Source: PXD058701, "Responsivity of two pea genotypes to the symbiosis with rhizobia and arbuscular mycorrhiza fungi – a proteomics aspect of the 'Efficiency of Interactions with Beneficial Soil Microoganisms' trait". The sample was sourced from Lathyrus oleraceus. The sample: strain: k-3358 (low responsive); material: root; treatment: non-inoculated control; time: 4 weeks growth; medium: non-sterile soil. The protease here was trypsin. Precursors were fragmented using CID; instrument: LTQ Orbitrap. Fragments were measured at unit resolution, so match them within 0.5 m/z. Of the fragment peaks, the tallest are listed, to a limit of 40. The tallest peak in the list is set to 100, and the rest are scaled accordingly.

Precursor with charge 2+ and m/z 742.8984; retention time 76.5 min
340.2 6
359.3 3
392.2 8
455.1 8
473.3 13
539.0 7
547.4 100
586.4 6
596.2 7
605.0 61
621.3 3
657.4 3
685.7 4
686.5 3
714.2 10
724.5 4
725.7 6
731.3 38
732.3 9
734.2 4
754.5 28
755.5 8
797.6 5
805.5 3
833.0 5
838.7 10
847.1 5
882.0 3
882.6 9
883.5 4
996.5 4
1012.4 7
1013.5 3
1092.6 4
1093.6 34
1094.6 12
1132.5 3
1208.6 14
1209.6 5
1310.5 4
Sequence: LYDPNQPALNALR (99%)
Calculated monoisotopic mass: 1483.7783 Da | Neutral mass: 1483.782 Da
Ion assignments:
359.3: y3
473.3: y4
586.4: y5
657.4: y6
754.5: y7
882.6: y8
996.5: y9
1093.6: y10
547.4: y10++
1208.6: y11
605.0: y11++
392.2: b3
731.3: b6
1012.4: b9
1310.5: b12
455.1: y4-H2O
714.2: b6-NH3
732.3: b6 iso1
755.5: y7 iso1
883.5: y8 iso1
1013.5: b9 iso1
1094.6: y10 iso1
1209.6: y11 iso1